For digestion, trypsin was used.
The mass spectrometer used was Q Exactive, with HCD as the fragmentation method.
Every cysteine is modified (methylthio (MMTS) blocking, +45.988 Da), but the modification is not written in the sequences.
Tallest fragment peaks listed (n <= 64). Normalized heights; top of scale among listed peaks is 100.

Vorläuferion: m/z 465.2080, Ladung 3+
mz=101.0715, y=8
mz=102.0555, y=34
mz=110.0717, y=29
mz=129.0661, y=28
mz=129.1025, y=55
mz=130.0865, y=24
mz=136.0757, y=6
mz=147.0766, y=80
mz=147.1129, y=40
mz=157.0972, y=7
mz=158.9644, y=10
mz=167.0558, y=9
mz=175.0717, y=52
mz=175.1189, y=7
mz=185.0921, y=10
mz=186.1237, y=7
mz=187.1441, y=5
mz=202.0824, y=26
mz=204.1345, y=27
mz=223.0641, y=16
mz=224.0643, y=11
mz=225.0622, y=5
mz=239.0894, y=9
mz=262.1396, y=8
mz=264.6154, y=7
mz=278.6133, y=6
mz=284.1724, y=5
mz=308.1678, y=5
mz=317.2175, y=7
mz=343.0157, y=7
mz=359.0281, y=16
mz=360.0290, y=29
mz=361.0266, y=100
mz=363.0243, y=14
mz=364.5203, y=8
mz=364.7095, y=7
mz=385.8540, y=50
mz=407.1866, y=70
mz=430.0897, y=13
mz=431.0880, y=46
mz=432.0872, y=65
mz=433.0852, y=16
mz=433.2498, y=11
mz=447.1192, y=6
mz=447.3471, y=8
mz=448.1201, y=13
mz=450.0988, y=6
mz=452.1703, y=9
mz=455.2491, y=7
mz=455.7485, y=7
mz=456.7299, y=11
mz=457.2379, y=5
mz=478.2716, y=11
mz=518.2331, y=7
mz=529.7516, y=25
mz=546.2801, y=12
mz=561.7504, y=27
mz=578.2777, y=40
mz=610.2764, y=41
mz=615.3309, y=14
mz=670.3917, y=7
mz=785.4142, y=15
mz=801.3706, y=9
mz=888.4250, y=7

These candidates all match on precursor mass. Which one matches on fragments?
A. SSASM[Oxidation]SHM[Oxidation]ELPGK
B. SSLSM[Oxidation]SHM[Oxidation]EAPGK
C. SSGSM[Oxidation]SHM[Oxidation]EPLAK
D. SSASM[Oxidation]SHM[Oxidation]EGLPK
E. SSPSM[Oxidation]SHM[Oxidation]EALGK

Candidate E. Matching the b and y ions to the spectrum gives 4 for A, 4 for B, 3 for C, 3 for D and 8 for E.

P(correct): 99%
Peak assignments: y1 147.1129, y2 204.1345, y3 317.2175, y8 888.4250, y9++ 518.2331, y10++ 561.7504, y11++ 610.2764, y11+++ 407.1866, b2 175.0717, y1-H2O 129.1025, y1-NH3 130.0865, y2-H2O 186.1237, y10-CH4SO++ 529.7516, y11-CH4SO++ 578.2777, a2 147.0766, imm. E 102.0555, imm. H 110.0717